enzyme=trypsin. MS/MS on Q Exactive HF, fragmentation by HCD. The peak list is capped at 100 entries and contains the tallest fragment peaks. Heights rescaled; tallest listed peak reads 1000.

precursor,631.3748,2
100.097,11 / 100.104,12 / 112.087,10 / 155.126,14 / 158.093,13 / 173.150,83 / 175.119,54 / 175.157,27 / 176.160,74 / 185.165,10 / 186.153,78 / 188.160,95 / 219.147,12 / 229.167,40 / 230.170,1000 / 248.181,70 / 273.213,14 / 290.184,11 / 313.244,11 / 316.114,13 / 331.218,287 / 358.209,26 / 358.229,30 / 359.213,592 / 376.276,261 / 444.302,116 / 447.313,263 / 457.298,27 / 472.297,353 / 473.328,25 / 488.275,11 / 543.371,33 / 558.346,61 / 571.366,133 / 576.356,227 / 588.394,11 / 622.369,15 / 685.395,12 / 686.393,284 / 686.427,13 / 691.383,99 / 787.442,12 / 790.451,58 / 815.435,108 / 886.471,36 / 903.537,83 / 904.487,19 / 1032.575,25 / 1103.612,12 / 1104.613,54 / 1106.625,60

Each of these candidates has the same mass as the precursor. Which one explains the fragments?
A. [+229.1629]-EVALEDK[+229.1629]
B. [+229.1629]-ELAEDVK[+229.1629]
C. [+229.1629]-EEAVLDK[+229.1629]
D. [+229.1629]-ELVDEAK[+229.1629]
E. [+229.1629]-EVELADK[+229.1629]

[+229.1629]-ELVDEAK[+229.1629], option D.

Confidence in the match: firm
Peaks accounted for:
230.170	cleaved tag
316.114	int(DEA)
331.218	a1
359.213	b1
376.276	y1
444.302	a2
447.313	y2
472.297	b2
543.371	a3
558.346	y3-H2O
571.366	b3
576.356	y3
622.369	precursor-H2O^2+
686.393	b4
691.383	y4
787.442	a5
790.451	y5
815.435	b5
886.471	b6
903.537	y6